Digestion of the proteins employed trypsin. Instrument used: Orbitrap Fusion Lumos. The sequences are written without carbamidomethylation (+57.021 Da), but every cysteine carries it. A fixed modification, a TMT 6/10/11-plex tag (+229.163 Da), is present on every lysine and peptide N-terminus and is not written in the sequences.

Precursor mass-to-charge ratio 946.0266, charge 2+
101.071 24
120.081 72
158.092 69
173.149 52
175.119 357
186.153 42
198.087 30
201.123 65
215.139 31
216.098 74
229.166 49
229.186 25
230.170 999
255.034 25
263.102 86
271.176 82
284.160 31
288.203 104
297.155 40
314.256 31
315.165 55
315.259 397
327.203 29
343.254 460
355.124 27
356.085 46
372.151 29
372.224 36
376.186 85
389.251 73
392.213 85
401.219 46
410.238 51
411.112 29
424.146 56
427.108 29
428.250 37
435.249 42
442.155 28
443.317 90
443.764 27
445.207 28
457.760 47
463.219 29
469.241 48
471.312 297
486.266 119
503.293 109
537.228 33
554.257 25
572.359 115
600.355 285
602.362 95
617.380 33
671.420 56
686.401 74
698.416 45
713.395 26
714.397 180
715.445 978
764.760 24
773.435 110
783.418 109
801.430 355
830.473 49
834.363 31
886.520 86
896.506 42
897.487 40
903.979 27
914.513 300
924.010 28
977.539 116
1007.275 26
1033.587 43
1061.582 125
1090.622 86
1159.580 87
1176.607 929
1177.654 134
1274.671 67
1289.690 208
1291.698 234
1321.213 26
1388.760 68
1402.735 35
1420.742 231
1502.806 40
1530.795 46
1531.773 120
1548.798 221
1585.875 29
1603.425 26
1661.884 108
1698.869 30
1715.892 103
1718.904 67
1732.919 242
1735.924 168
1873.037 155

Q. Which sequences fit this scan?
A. LQENSLFDIVNTIR
Match confidence: 99%

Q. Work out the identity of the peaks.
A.
immonium Q: 101.071
immonium F: 120.081
y1-NH3: 158.092
y1: 175.119
internal NT-H2O: 198.087
internal SL: 201.123
internal TI: 215.139
internal NT: 216.098
intact tag: 230.170
internal FD: 263.102
y2-NH3: 271.176
y2: 288.203
internal NSL-H2O: 297.155
internal NSL: 315.165
a1: 315.259
internal IVN: 327.203
b1: 343.254
internal QEN: 372.151
y3-NH3: 372.224
internal LFD: 376.186
y3: 389.251
internal IVNT: 428.250
a2: 443.317
internal SLFD: 463.219
b2: 471.312
y4-NH3: 486.266
y4: 503.293
a3: 572.359
b3: 600.355
y5: 602.362
a4: 686.401
y6-NH3: 698.416
b4: 714.397
y6: 715.445
a5: 773.435
b5-H2O: 783.418
b5: 801.430
y7: 830.473
a6: 886.520
b6-H2O: 896.506
b6-NH3: 897.487
b6: 914.513
y8: 977.539
a7: 1033.587
b7: 1061.582
y9: 1090.622
b8-NH3: 1159.580
b8: 1176.607
y10: 1177.654
y11-NH3: 1274.671
b9: 1289.690
y11: 1291.698
b10: 1388.760
y12-H2O: 1402.735
y12: 1420.742
b11: 1502.806
y13-H2O: 1530.795
y13-NH3: 1531.773
y13: 1548.798